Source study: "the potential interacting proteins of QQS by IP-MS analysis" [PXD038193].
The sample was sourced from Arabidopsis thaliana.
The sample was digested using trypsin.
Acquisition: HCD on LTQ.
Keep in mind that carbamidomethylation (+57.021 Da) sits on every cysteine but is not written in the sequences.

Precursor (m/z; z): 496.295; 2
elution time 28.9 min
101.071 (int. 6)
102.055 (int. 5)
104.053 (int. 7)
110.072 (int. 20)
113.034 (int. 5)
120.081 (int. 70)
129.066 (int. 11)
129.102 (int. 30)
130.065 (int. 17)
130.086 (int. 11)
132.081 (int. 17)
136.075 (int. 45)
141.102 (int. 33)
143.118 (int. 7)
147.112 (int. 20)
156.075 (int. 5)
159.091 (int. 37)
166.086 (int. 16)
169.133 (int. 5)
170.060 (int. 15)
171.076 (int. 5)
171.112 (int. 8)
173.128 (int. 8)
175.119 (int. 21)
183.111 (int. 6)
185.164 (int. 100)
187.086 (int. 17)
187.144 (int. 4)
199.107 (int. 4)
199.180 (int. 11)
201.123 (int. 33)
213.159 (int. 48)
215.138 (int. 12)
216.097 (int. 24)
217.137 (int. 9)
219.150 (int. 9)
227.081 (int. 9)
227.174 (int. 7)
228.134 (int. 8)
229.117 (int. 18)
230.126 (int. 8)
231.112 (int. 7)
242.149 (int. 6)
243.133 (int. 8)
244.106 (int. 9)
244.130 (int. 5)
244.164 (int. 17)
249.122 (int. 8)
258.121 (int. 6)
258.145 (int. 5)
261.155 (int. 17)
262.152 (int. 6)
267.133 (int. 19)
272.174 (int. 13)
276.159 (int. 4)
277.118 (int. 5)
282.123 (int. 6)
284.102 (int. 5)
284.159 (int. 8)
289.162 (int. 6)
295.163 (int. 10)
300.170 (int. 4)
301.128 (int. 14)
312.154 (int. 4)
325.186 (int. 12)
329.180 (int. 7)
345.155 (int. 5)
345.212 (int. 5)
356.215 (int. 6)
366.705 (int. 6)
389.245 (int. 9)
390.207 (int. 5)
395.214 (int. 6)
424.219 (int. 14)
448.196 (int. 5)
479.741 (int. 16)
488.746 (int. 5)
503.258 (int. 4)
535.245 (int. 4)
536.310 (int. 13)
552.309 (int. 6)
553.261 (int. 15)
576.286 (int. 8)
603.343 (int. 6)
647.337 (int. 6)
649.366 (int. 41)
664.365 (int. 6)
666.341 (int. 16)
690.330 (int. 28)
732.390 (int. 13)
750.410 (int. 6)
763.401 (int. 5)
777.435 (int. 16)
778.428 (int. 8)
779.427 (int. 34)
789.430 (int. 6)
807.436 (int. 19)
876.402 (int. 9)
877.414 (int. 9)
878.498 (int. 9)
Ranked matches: {"IVILEYNK": "very strong"}
Modified residues: none
Formula: C47H78N10O13
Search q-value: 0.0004
Precursor neutral mass: 990.575 Da
Order not fixed by the main ion series: none
Peak labels: 102.055 = immonium E | 129.102 = y1-H2O | 130.086 = y1-NH3 | 136.075 = immonium Y | 147.112 = y1 | 185.164 = a2 | 213.159 = b2 | 244.130 = y2-NH3 | 261.155 = y2 | 356.215 = ILE internal | 424.219 = y3 | 535.245 = y4-H2O | 553.261 = y4 | 666.341 = y5 | 779.427 = y6 | 878.498 = y7
Probably co-isolated: WGTPYLTR [z=2] - 175.119 = y1 | 244.106 = b2 | 345.155 = b3 | 552.309 = y4 | 649.366 = y5 | 750.410 = y6 | 807.436 = y7